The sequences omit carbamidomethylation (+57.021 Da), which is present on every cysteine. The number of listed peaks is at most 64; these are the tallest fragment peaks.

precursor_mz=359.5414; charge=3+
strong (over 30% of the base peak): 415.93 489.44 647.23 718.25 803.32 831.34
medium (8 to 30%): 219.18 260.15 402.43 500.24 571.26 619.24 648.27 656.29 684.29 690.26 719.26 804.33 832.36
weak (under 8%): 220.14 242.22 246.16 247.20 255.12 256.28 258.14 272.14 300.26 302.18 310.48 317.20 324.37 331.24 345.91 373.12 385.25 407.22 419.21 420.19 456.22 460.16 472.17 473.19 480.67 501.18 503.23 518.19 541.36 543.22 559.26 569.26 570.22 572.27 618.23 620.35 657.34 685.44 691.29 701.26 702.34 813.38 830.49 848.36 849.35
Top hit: VFDRVEALK - 0.99
Chemical formula: C49H81N13O14
Theoretical neutral mass: 1075.6026 Da
Error: -0.2 ppm
Matched intensity: 31%
Bonds covered: 6 of 8
Measured neutral mass: 1075.602 Da
Interpreted peaks: 219.18 is a2 | 260.15 is y2 | 331.24 is y3 | 415.93 is y7^2+ | 460.16 is y4 | 489.44 is y8^2+ | 500.24 is b4-H2O | 501.18 is b4-H2O isotope | 518.19 is b4 | 559.26 is y5 | 830.49 is y7

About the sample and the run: The biological source of the sample is Bacillus subtilis subsp. subtilis NCIB 3610 = ATCC 6051 = DSM 10. Enzyme used for proteolysis: trypsin. Which fragmentation method? HCD. Fragment masses are of low resolution, good to about 0.5 m/z.